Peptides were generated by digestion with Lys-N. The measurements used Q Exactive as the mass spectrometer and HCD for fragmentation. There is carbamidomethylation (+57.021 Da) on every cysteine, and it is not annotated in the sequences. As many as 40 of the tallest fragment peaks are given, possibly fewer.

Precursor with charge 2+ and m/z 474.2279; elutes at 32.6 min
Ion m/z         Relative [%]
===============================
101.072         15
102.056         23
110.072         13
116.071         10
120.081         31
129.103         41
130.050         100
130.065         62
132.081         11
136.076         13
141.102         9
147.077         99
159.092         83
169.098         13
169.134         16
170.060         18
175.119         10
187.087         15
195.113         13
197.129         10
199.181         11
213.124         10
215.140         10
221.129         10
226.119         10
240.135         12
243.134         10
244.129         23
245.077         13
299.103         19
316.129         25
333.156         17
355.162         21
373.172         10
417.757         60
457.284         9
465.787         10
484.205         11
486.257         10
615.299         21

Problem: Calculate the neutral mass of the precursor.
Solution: Neutral mass: 946.441 Da; formula: (m/z − 1.00728) × 2.

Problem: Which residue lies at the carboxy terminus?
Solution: Glutamine, symbol Q.

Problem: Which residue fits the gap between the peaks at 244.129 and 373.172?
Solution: gap=129.043; residue=glutamate (E); residue mass=129.043

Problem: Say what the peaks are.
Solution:
147.077 y(1) +Q
333.156 y(2) +W
244.129 b(2) +KD
373.172 b(3) +E
486.257 b(4) +L
615.299 b(5) +E
130.050 y(1)-NH3
316.129 y(2)-NH3
226.119 b(2)-H2O
355.162 b(3)-H2O
215.140 internal-EL-CO
243.134 internal-EL
245.077 internal-DE
101.072 imm(Q)
102.056 imm(E)
159.092 imm(W)

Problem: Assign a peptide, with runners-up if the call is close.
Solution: KDELEWQ
Confidence: 0.99
Competing matches: none in contention